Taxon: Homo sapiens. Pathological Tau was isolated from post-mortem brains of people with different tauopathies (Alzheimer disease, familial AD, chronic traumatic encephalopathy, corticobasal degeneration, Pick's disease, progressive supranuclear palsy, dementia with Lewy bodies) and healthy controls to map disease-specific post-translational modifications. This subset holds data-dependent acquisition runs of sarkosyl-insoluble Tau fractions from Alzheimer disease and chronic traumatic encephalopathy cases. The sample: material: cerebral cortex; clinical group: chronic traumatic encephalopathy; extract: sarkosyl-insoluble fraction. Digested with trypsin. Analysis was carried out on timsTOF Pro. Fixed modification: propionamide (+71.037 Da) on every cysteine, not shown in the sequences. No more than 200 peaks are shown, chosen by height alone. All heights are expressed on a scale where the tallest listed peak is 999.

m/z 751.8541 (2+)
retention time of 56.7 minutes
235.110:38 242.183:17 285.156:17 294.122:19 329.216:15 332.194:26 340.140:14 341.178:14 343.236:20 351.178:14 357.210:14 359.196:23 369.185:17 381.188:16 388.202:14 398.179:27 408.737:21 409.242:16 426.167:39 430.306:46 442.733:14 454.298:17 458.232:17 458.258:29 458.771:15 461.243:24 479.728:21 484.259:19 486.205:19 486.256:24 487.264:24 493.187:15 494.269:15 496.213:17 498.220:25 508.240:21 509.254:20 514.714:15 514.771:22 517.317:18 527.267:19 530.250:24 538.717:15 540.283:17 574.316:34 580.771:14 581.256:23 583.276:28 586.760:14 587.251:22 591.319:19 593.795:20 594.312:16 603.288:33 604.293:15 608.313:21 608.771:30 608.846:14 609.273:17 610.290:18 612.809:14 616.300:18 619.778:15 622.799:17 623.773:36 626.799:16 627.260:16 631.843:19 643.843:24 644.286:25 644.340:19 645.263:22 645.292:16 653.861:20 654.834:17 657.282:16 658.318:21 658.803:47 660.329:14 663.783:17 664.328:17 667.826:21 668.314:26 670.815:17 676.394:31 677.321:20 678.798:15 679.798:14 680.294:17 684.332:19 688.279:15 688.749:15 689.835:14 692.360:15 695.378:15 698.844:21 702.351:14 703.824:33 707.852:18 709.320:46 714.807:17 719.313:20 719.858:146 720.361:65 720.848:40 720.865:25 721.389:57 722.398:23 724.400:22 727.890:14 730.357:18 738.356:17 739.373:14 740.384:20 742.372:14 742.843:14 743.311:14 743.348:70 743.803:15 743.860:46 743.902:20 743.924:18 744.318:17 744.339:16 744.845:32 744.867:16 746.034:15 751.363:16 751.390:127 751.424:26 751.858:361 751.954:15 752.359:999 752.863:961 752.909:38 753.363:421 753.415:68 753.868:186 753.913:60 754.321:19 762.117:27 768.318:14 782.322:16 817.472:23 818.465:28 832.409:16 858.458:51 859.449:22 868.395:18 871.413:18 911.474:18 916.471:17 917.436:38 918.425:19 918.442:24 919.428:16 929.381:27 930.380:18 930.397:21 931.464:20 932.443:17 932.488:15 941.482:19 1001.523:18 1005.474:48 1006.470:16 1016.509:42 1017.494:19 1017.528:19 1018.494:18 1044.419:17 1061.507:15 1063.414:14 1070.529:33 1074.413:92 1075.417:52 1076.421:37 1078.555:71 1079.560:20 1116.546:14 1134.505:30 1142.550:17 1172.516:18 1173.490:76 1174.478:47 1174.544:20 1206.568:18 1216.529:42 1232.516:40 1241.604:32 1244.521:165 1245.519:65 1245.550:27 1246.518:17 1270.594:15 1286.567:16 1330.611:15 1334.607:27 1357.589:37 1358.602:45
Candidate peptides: {"PAEAEM[+15.9949]HFLENAK": "99%"}
PTMs: oxidation on M6
Formula: C65H99N17O22S
Monoisotopic mass: 1501.6871 Da
Precursor mass error: +4.3 ppm
Share of listed intensity explained: 17%
Backbone bonds with an ion: 10 of 12
Source protein: Band 4.1-like protein 3 (EPB41L3, Q9Y2J2)
Protein's organism: Homo sapiens
Precursor neutral mass: 1501.694 Da
Peptide ends: one end was not made by the enzyme
Assignments:
332.194 → y3
461.243 → y4
498.220 → b5
574.316 → y5
581.256 → b6-CH4SO
603.288 → y10^2
645.263 → b6
658.803 → y11-H2O^2
678.798 → b12^2
719.858 → prec-CH4SO^2
720.361 → prec-CH4SO^2 iso1
720.865 → prec-CH4SO^2 iso2
721.389 → y6
722.398 → y6 iso1
742.843 → prec-H2O^2
743.348 → prec-NH3^2
751.858 → prec^2
754.321 → a7
782.322 → b7
858.458 → y7
929.381 → b8
930.380 → b8 iso1
941.482 → y8-CH4SO
1005.474 → y8
1006.470 → y8 iso1
1070.529 → y9-CH4SO
1134.505 → y9
1334.607 → y11